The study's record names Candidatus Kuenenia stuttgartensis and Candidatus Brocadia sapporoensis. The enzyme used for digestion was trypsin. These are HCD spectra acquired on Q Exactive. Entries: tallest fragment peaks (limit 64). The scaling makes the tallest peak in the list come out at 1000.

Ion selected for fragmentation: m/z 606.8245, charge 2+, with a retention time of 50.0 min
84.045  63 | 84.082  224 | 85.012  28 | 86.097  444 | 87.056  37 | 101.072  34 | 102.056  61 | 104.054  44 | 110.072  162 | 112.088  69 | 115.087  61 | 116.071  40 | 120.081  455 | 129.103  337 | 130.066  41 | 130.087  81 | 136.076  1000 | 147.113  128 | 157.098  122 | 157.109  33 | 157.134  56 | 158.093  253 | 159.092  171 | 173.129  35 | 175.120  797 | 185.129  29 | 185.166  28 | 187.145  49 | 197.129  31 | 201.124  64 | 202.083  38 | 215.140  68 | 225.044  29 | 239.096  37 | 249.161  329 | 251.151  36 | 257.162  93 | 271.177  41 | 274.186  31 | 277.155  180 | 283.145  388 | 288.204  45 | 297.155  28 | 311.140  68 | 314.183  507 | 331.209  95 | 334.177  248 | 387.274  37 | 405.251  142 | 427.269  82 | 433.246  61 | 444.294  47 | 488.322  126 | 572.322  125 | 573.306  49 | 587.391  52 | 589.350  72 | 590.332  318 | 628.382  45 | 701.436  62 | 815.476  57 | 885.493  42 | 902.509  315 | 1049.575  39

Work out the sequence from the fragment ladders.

Given a precursor m/z of 606.8245 and a charge of 2+, the neutral mass equals 1211.634 Da.

Series: y; read from: C-terminus; start: water plus a proton (19.018):
y1 175.120: +156.102 = R
y2 288.204: +113.084 = L/I
y3 387.274: +99.070 = V
y4 488.322: +101.048 = T
y5 587.391: +99.069 = V
y6 701.436: +114.045 = N
y7 815.476: +114.040 = N
y8 902.509: +87.033 = S
y9 1049.575: +147.066 = F
Taking the last y ion from MH+ leaves 163.07 = Y

The matched peptide reads YFSNNVTVIR and has a calculated mass of 1211.630 Da. Caveat: nothing in these steps tells L from I.

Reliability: confident, 99%
Fragment ions:
136.08	immonium Y
175.12	y(1)
120.08	immonium F
86.10	immonium L/I
283.15	a(2)
902.51	y(8)
158.09	y(1)-17
488.32	y(4)
112.09	immonium R-17
311.14	b(2)
201.12	VT internal
701.44	y(6)
815.48	y(7)
587.39	y(5)
288.20	y(2)
271.18	y(2)-17
1049.58	y(9)
202.08	SN internal
87.06	immonium N
387.27	y(3)
173.13	VT-28 internal
157.11	y(1)-18